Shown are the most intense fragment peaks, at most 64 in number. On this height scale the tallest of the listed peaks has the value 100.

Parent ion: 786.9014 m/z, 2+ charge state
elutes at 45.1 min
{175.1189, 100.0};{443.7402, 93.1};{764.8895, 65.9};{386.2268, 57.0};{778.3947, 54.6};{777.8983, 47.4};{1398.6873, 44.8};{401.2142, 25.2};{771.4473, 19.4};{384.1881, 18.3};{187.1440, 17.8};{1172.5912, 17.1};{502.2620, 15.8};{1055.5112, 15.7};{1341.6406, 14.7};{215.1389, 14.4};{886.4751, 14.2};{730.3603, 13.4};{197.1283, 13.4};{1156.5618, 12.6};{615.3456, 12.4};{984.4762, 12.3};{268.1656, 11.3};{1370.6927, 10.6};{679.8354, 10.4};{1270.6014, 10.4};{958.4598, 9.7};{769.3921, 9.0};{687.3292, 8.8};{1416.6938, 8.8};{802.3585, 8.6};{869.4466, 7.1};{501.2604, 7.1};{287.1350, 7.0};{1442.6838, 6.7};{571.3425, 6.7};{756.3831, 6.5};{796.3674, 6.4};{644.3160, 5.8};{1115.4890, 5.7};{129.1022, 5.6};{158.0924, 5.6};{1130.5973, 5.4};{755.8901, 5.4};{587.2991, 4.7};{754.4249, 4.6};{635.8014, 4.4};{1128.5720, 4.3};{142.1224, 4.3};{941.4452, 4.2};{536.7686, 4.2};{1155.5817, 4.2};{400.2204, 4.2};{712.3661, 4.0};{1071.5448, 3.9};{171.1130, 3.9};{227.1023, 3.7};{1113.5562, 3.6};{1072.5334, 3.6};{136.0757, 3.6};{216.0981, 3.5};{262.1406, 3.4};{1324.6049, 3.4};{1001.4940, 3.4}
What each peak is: y1-NH3 (158.0924), y1 (175.1189), a2 (187.1440), b2-H2O (197.1283), b2 (215.1389), int. NT (216.0981), int. PE (227.1023), b3-H2O (268.1656), y2-NH3 (287.1350), y3-NH3 (384.1881), b4 (400.2204), y3 (401.2142), y7 2+ (443.7402), y4 (502.2620), y9 2+ (536.7686), y10 2+ (587.2991), y5 (615.3456), y11-NH3 2+ (635.8014), y11 2+ (644.3160), y12 2+ (679.8354), b7 (687.3292), y13 2+ (730.3603), y6-NH3 (754.4249), y6 (771.4473), prec-H2O 2+ (777.8983), prec-NH3 2+ (778.3947), b8 (802.3585), y7-NH3 (869.4466), y7 (886.4751), b9 (958.4598), y8-NH3 (984.4762), y8 (1001.4940), y9-NH3 (1055.5112), b10 (1071.5448), y9 (1072.5334), y10-NH3 (1156.5618), b11 (1172.5912), y11-NH3 (1270.6014), y12-NH3 (1341.6406), a13 (1370.6927), b13 (1398.6873), y13-NH3 (1442.6838)
Suggested sequence: ITANTADDRITPER (0.99)
Mods: none
Explained intensity: 76%
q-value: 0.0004
Taxon: Dicentrarchus labrax
Measured neutral mass: 1571.788 Da
Stretches of unproven order: P12-E13

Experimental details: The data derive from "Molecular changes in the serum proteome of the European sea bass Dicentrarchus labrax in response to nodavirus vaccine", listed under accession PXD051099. Biological source: Dicentrarchus labrax. The sample: material: blood serum. Proteolysis: trypsin. Instrument of acquisition: Orbitrap Exploris 480.